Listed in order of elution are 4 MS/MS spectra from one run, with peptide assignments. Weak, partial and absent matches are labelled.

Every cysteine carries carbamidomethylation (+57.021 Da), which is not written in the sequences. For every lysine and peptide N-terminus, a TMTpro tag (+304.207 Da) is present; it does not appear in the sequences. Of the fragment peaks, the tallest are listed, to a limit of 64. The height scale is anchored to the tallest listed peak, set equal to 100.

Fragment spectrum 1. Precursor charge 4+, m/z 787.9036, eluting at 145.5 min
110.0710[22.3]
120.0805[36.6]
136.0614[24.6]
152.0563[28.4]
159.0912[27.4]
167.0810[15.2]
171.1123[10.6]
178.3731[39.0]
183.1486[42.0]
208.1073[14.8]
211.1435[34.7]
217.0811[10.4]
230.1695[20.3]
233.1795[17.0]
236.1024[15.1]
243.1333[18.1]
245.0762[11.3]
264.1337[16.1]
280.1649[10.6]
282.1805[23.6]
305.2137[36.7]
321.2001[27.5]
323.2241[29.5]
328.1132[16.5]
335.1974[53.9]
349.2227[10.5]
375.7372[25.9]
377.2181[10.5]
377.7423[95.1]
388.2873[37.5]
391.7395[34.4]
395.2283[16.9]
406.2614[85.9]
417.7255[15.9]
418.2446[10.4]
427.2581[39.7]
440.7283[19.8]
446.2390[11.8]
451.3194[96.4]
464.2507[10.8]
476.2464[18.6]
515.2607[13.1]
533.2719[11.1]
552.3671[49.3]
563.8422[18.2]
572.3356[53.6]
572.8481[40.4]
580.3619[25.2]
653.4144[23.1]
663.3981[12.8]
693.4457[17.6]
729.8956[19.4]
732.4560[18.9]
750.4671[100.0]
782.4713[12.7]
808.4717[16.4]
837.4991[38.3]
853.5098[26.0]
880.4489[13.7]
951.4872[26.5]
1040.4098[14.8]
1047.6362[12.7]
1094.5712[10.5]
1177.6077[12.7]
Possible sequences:
* TPS[+79.9663]PLALEDTVELSS[+79.9663]PPLSPTTK, probability 0.60
* TPS[+79.9663]PLALEDT[+79.9663]VELSSPPLSPTTK, probability 0.20
* TPS[+79.9663]PLALEDTVELS[+79.9663]SPPLSPTTK, probability 0.20
Same sequence; the site is what is uncertain.
Annotation, assuming the first:
110.0710[22.3] [unassigned]
120.0805[36.6] [unassigned]
136.0614[24.6] [unassigned]
152.0563[28.4] [unassigned]
159.0912[27.4] [unassigned]
167.0810[15.2] [unassigned]
171.1123[10.6] [unassigned]
178.3731[39.0] [unassigned]
183.1486[42.0] [unassigned]
208.1073[14.8] [unassigned]
211.1435[34.7] [unassigned]
217.0811[10.4] [unassigned]
230.1695[20.3] [unassigned]
233.1795[17.0] [unassigned]
236.1024[15.1] [unassigned]
243.1333[18.1] [unassigned]
245.0762[11.3] [unassigned]
264.1337[16.1] [unassigned]
280.1649[10.6] [unassigned]
282.1805[23.6] [int. PLA]
305.2137[36.7] [intact tag]
321.2001[27.5] [unassigned]
323.2241[29.5] [unassigned]
328.1132[16.5] [unassigned]
335.1974[53.9] [unassigned]
349.2227[10.5] [unassigned]
375.7372[25.9] [y4++]
377.2181[10.5] [unassigned]
377.7423[95.1] [unassigned]
388.2873[37.5] [unassigned]
391.7395[34.4] [unassigned]
395.2283[16.9] [int. PPLS]
406.2614[85.9] [b1+]
417.7255[15.9] [unassigned]
418.2446[10.4] [unassigned]
427.2581[39.7] [int. LALE]
440.7283[19.8] [unassigned]
446.2390[11.8] [unassigned]
451.3194[96.4] [y1+]
464.2507[10.8] [unassigned]
476.2464[18.6] [unassigned]
515.2607[13.1] [unassigned]
533.2719[11.1] [unassigned]
552.3671[49.3] [y2+]
563.8422[18.2] [y8-H2O++]
572.3356[53.6] [b3-H3PO4+]
572.8481[40.4] [y8++]
580.3619[25.2] [unassigned]
653.4144[23.1] [y3+]
663.3981[12.8] [unassigned]
693.4457[17.6] [unassigned]
729.8956[19.4] [unassigned]
732.4560[18.9] [y4-H2O+]
750.4671[100.0] [y4+]
782.4713[12.7] [b5-H3PO4+]
808.4717[16.4] [unassigned]
837.4991[38.3] [y5+]
853.5098[26.0] [b6-H3PO4+]
880.4489[13.7] [b5+]
951.4872[26.5] [b6+]
1040.4098[14.8] [unassigned]
1047.6362[12.7] [y7+]
1094.5712[10.5] [unassigned]
1177.6077[12.7] [unassigned]

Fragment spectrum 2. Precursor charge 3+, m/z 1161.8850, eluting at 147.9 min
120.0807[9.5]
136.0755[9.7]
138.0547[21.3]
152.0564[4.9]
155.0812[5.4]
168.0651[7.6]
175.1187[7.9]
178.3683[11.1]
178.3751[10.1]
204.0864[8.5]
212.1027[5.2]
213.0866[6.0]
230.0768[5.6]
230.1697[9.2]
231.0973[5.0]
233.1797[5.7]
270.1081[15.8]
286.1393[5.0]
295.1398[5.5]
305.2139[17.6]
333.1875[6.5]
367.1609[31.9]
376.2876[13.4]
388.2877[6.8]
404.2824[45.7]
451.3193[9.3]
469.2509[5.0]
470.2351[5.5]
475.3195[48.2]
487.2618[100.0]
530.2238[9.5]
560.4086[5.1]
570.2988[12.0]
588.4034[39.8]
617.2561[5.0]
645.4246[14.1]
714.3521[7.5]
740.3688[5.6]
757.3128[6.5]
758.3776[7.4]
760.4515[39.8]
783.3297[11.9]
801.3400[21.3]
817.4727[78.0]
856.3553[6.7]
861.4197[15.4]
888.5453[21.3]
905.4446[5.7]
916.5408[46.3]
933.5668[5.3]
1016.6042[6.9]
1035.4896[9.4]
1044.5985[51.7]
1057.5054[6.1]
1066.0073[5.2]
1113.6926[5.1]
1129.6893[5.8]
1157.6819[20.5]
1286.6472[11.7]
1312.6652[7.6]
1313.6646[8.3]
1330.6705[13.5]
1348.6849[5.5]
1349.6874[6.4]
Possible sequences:
* VALGDGVQLPPGDYSTT[+79.9663]PGGTLFSTT[+79.9663]PGGTR, probability 0.40
* VALGDGVQLPPGDYS[+79.9663]TTPGGTLFSTT[+79.9663]PGGTR, probability 0.20
* VALGDGVQLPPGDY[+79.9663]STTPGGTLFSTT[+79.9663]PGGTR, probability 0.20
* VALGDGVQLPPGDYST[+79.9663]TPGGTLFSTT[+79.9663]PGGTR, probability 0.10
Same sequence; the site is what is uncertain.
Annotation, assuming the first:
120.0807[9.5] [imm F]
136.0755[9.7] [imm Y]
138.0547[21.3] [unassigned]
152.0564[4.9] [unassigned]
155.0812[5.4] [int. PG]
168.0651[7.6] [unassigned]
175.1187[7.9] [y1+]
178.3683[11.1] [unassigned]
178.3751[10.1] [unassigned]
204.0864[8.5] [unassigned]
212.1027[5.2] [int. PGG]
213.0866[6.0] [unassigned]
230.0768[5.6] [int. GDG]
230.1697[9.2] [unassigned]
231.0973[5.0] [unassigned]
233.1797[5.7] [unassigned]
270.1081[15.8] [int. PGD]
286.1393[5.0] [int. LGD]
295.1398[5.5] [unassigned]
305.2139[17.6] [intact tag]
333.1875[6.5] [y3+]
367.1609[31.9] [int. PPGD]
376.2876[13.4] [a1+]
388.2877[6.8] [unassigned]
404.2824[45.7] [b1+]
451.3193[9.3] [unassigned]
469.2509[5.0] [y5-H2O+]
470.2351[5.5] [y5-NH3+]
475.3195[48.2] [b2+]
487.2618[100.0] [y5+]
530.2238[9.5] [int. PPGDY]
560.4086[5.1] [a3+]
570.2988[12.0] [y6-H3PO4+]
588.4034[39.8] [b3+]
617.2561[5.0] [int. PPGDYS]
645.4246[14.1] [b4+]
714.3521[7.5] [unassigned]
740.3688[5.6] [unassigned]
757.3128[6.5] [unassigned]
758.3776[7.4] [y8-H3PO4+]
760.4515[39.8] [b5+]
783.3297[11.9] [unassigned]
801.3400[21.3] [unassigned]
817.4727[78.0] [b6+]
856.3553[6.7] [y8+]
861.4197[15.4] [unassigned]
888.5453[21.3] [a7+]
905.4446[5.7] [y9-H3PO4+]
916.5408[46.3] [b7+]
933.5668[5.3] [unassigned]
1016.6042[6.9] [a8+]
1035.4896[9.4] [unassigned]
1044.5985[51.7] [b8+]
1057.5054[6.1] [unassigned]
1066.0073[5.2] [unassigned]
1113.6926[5.1] [unassigned]
1129.6893[5.8] [a9+]
1157.6819[20.5] [b9+]
1286.6472[11.7] [unassigned]
1312.6652[7.6] [unassigned]
1313.6646[8.3] [unassigned]
1330.6705[13.5] [y14-H3PO4+]
1348.6849[5.5] [unassigned]
1349.6874[6.4] [unassigned]

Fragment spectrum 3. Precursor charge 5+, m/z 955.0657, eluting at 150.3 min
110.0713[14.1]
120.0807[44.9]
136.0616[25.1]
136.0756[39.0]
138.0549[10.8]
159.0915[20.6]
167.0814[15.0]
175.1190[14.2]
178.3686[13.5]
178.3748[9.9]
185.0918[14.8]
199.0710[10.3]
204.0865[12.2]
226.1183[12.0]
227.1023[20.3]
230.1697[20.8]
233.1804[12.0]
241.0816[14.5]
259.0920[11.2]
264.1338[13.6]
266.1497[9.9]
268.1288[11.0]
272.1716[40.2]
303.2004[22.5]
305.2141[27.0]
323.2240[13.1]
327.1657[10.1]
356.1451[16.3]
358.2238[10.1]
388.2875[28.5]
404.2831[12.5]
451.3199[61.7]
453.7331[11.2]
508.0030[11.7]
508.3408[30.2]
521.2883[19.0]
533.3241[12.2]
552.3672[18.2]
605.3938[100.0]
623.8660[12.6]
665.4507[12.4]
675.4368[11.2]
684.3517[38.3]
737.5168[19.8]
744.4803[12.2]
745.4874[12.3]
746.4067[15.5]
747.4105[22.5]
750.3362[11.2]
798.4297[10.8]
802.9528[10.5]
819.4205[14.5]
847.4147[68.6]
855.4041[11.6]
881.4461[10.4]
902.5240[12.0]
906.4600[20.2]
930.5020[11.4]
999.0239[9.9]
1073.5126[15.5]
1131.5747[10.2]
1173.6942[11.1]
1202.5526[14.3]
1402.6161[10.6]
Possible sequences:
* TDYYPEEMS[+79.9663]PPLMNPVS[+79.9663]PPQALLQENHPSVIVQPGK, probability 0.70
* TDYYPEEMS[+79.9663]PPLMNPVSPPQALLQENHPS[+79.9663]VIVQPGK, probability 0.20
Same sequence; the site is what is uncertain.
Annotation, assuming the first:
110.0713[14.1] [imm H]
120.0807[44.9] [unassigned]
136.0616[25.1] [unassigned]
136.0756[39.0] [imm Y]
138.0549[10.8] [unassigned]
159.0915[20.6] [unassigned]
167.0814[15.0] [unassigned]
175.1190[14.2] [unassigned]
178.3686[13.5] [unassigned]
178.3748[9.9] [unassigned]
185.0918[14.8] [unassigned]
199.0710[10.3] [unassigned]
204.0865[12.2] [unassigned]
226.1183[12.0] [unassigned]
227.1023[20.3] [unassigned]
230.1697[20.8] [unassigned]
233.1804[12.0] [unassigned]
241.0816[14.5] [unassigned]
259.0920[11.2] [unassigned]
264.1338[13.6] [unassigned]
266.1497[9.9] [unassigned]
268.1288[11.0] [unassigned]
272.1716[40.2] [unassigned]
303.2004[22.5] [y3++]
305.2141[27.0] [intact tag]
323.2240[13.1] [unassigned]
327.1657[10.1] [unassigned]
356.1451[16.3] [int. PEE]
358.2238[10.1] [unassigned]
388.2875[28.5] [unassigned]
404.2831[12.5] [unassigned]
451.3199[61.7] [y1+]
453.7331[11.2] [unassigned]
508.0030[11.7] [unassigned]
508.3408[30.2] [y2+]
521.2883[19.0] [b2+]
533.3241[12.2] [unassigned]
552.3672[18.2] [unassigned]
605.3938[100.0] [y3+]
623.8660[12.6] [unassigned]
665.4507[12.4] [unassigned]
675.4368[11.2] [unassigned]
684.3517[38.3] [b3+]
737.5168[19.8] [unassigned]
744.4803[12.2] [unassigned]
745.4874[12.3] [unassigned]
746.4067[15.5] [unassigned]
747.4105[22.5] [unassigned]
750.3362[11.2] [unassigned]
798.4297[10.8] [unassigned]
802.9528[10.5] [unassigned]
819.4205[14.5] [a4+]
847.4147[68.6] [b4+]
855.4041[11.6] [unassigned]
881.4461[10.4] [unassigned]
902.5240[12.0] [unassigned]
906.4600[20.2] [unassigned]
930.5020[11.4] [unassigned]
999.0239[9.9] [unassigned]
1073.5126[15.5] [b6+]
1131.5747[10.2] [unassigned]
1173.6942[11.1] [unassigned]
1202.5526[14.3] [b7+]
1402.6161[10.6] [b9-H3PO4+]

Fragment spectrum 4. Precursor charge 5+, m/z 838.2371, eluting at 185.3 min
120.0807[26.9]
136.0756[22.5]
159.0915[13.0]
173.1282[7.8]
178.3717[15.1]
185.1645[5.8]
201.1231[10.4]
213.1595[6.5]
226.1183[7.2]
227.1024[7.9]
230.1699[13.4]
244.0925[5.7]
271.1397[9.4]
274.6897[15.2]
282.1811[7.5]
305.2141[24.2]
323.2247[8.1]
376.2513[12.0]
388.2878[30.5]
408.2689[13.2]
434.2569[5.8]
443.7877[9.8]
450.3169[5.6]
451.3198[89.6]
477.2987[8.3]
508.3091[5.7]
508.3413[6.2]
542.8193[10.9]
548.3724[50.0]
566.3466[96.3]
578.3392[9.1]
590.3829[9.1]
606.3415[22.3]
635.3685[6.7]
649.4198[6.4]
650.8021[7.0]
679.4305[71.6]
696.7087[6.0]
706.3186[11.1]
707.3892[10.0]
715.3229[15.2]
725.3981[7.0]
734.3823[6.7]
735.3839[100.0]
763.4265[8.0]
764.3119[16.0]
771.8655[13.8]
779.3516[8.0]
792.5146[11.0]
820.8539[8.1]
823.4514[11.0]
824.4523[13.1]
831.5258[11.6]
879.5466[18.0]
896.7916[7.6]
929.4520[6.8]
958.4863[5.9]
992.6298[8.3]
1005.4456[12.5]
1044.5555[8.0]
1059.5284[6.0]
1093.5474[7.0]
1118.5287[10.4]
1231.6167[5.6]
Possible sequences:
* ATEEPS[+79.9663]GTGS[+79.9663]DELIKSDQVNGVLVLSLLDK, probability 0.70
* ATEEPSGT[+79.9663]GS[+79.9663]DELIKSDQVNGVLVLSLLDK, probability 0.15
Same sequence; the site is what is uncertain.
Annotation, assuming the first:
120.0807[26.9] [unassigned]
136.0756[22.5] [unassigned]
159.0915[13.0] [unassigned]
173.1282[7.8] [int. LS-CO]
178.3717[15.1] [unassigned]
185.1645[5.8] [int. VL-CO]
201.1231[10.4] [int. LS]
213.1595[6.5] [int. VL]
226.1183[7.2] [unassigned]
227.1024[7.9] [int. EP]
230.1699[13.4] [unassigned]
244.0925[5.7] [int. DQ]
271.1397[9.4] [int. VNG]
274.6897[15.2] [unassigned]
282.1811[7.5] [unassigned]
305.2141[24.2] [intact tag]
323.2247[8.1] [unassigned]
376.2513[12.0] [b1+]
388.2878[30.5] [unassigned]
408.2689[13.2] [unassigned]
434.2569[5.8] [unassigned]
443.7877[9.8] [unassigned]
450.3169[5.6] [unassigned]
451.3198[89.6] [y1+]
477.2987[8.3] [b2+]
508.3091[5.7] [unassigned]
508.3413[6.2] [unassigned]
542.8193[10.9] [unassigned]
548.3724[50.0] [unassigned]
566.3466[96.3] [y2+]
578.3392[9.1] [unassigned]
590.3829[9.1] [unassigned]
606.3415[22.3] [b3+]
635.3685[6.7] [int. KSD]
649.4198[6.4] [unassigned]
650.8021[7.0] [unassigned]
679.4305[71.6] [y3+]
696.7087[6.0] [unassigned]
706.3186[11.1] [unassigned]
707.3892[10.0] [a4+]
715.3229[15.2] [unassigned]
725.3981[7.0] [unassigned]
734.3823[6.7] [unassigned]
735.3839[100.0] [b4+]
763.4265[8.0] [int. KSDQ]
764.3119[16.0] [unassigned]
771.8655[13.8] [unassigned]
779.3516[8.0] [unassigned]
792.5146[11.0] [y4+]
820.8539[8.1] [unassigned]
823.4514[11.0] [unassigned]
824.4523[13.1] [unassigned]
831.5258[11.6] [unassigned]
879.5466[18.0] [y5+]
896.7916[7.6] [unassigned]
929.4520[6.8] [unassigned]
958.4863[5.9] [b7-H3PO4+]
992.6298[8.3] [y6+]
1005.4456[12.5] [unassigned]
1044.5555[8.0] [unassigned]
1059.5284[6.0] [b8-H3PO4+]
1093.5474[7.0] [b15-H3PO4++]
1118.5287[10.4] [unassigned]
1231.6167[5.6] [unassigned]

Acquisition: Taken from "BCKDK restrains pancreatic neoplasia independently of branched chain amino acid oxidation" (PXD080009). Sample source (organism): Mus musculus. Mouse pancreas tissue from a KRAS G12D PanIN model was analysed to study the role of BCKDK and BCKDH complex loss in pancreatic neoplasia. Phosphopeptides were enriched and quantified with TMT 16-plex labelling. The sample: material: pancreas tissue; extract: phosphopeptide enrichment (Fe-NTA). The digestion used trypsin. The fragmentation method was HCD, and the measurements were made on Orbitrap Fusion Lumos.